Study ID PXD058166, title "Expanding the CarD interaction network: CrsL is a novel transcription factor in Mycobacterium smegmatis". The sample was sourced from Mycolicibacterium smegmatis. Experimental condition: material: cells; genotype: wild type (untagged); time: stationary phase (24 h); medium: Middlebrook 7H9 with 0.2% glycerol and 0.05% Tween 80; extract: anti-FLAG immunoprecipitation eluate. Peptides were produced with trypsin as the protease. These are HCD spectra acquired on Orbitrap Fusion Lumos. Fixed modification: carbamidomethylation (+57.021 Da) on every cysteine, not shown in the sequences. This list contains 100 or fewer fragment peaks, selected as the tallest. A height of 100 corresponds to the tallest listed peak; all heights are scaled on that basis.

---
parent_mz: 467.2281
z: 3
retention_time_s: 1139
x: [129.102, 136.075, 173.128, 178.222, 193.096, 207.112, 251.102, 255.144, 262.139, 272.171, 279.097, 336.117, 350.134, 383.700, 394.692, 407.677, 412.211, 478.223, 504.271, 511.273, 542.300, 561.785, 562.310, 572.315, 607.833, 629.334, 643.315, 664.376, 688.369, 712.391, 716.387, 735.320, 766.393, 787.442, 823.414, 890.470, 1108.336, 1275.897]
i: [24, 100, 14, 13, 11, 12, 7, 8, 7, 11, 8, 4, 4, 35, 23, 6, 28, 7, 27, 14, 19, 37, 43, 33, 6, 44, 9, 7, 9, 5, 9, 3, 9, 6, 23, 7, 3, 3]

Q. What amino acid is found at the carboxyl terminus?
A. R (arginine).

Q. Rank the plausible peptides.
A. GGYDALGHGNSVPR (firm)

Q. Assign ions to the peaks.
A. imm(Y) = 136.075, y6 = 629.334, y11²⁺ = 561.785, y7²⁺ = 383.700, y5 = 572.315, y8²⁺ = 412.211, y10²⁺ = 504.271, y8 = 823.414, y2 = 272.171, y12²⁺ = 643.315, y7 = 766.393, y2-NH3 = 255.144, int YD = 279.097, int YD-CO = 251.102, int GYD = 336.117, int YDA = 350.134